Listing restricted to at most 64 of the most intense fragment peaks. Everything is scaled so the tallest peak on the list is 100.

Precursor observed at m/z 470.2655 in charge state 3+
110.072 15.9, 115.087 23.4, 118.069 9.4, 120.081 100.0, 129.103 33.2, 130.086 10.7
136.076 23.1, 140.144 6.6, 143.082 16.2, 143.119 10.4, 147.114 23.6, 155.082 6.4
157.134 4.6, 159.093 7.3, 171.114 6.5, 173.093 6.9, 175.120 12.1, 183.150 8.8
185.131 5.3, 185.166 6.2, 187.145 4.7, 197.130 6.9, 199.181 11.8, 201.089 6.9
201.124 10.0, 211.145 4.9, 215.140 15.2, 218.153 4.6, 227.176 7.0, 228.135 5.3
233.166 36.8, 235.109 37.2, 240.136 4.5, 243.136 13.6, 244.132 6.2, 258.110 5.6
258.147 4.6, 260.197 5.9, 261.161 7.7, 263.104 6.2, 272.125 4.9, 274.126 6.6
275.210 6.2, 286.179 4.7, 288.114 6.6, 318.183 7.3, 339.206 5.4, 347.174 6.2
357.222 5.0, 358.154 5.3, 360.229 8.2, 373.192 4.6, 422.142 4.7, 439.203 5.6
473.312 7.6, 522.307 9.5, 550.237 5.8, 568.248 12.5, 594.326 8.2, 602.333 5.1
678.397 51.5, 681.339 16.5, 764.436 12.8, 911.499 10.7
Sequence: AAEILFGLGFDKK (near certain, 99%)
Modified residues: none
Formula: C67H105N15O18
Mass error: -1.1 ppm
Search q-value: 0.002
Observed mass: 1407.775 Da
Residues whose order the peaks leave open: G7-L8, G9-D11
Matched peaks: {"115.087": "a2", "120.081": "F immonium", "129.103": "y1-H2O", "130.086": "y1-NH3", "143.082": "b2", "147.114": "y1", "228.135": "internal-GLG", "244.132": "a3", "272.125": "b3", "275.210": "y2", "318.183": "internal-LFG", "594.326": "y5", "764.436": "y7", "911.499": "y8"}

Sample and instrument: Protein cleavage by trypsin. Dissociation method: HCD.